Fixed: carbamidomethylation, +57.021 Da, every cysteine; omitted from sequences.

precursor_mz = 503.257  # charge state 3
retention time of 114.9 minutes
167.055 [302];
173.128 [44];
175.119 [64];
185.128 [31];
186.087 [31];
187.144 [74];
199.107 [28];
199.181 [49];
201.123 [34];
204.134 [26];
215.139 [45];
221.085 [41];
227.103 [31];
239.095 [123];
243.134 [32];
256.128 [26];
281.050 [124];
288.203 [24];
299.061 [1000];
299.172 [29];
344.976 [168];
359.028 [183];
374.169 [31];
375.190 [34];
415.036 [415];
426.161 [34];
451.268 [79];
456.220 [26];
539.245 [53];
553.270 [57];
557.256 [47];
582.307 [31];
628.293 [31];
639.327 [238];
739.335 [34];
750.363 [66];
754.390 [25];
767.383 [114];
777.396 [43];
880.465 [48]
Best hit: EEANIALQGMYLR
Conf.: 99%
Modified residues: none | Theoretical neutral mass: 1506.7501 Da | Matched intensity: 22% | Backbone bonds with an ion: 8 of 12 | Protein: Beta sliding clamp (dnaN, O67725) | Protein positions: 146-158 | Protein's organism: Aquifex aeolicus | Stretches of unproven order: E1-I5
What each peak is: 639.327 y5 | 767.383 y6 | 451.268 y3 | 750.363 y6-NH3 | 175.119 y1 | 539.245 b5-H2O | 880.465 y7 | 557.256 b5 | 426.161 b4-H2O | 582.307 y4 | 628.293 b6 | 299.172 internal ANI | 288.203 y2

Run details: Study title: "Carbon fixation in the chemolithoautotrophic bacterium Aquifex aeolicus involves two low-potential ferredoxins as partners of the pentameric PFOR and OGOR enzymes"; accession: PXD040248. The specimen is from Aquifex aeolicus. Sample details: strain: VF5; material: cells; medium: SME mineral medium with thiosulfate under H2/CO2; time: late exponential phase; extract: total protein extract (5% SDS), S-Trap digestion. The digesting enzyme was trypsin. The mass spectrometer used was Q Exactive, with HCD as the fragmentation method.